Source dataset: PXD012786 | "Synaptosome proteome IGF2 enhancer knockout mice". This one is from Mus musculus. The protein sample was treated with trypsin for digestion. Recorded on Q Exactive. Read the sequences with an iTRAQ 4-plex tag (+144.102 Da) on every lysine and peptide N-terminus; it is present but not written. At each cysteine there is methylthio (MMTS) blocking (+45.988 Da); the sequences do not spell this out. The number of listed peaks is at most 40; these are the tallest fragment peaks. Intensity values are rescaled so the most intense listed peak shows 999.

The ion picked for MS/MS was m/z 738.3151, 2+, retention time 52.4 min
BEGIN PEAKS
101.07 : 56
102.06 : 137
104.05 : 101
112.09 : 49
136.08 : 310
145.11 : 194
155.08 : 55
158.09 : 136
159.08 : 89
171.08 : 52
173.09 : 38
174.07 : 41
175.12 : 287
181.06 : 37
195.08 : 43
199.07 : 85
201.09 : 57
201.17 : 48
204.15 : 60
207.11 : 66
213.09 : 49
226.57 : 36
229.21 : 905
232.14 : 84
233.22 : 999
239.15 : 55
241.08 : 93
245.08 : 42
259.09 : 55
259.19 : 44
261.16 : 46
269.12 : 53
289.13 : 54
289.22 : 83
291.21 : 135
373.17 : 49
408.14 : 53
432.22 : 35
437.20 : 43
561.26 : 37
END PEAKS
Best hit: SAEEAYEDMMR [near certain, 99%]
Modifications: only the fixed ones | Elemental formula: C57[13C]3H94N15[15N]O23S2 | Theoretical neutral mass: 1474.6190 Da | Explained intensity: 32% | Backbone bonds with an ion: 5 of 10 | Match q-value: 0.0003 | Source protein: Protein bassoon (Bsn, O88737) | Protein positions: 1193-1203 | Taxon: Mus musculus | Precursor neutral mass: 1474.616 Da | Order not shown by the fragments: A2-E3, A5-D8
Assignments:
ion	m/z
y1+	175.12
y3+	437.20
b1+	232.14
b3+	432.22
b4+	561.26
y1-NH3+	158.09
y2-NH3+	289.13
a1+	204.15
int. YED	408.14
immonium E	102.06
immonium M	104.05
immonium R-NH3	112.09
immonium Y	136.08
tag ion	145.11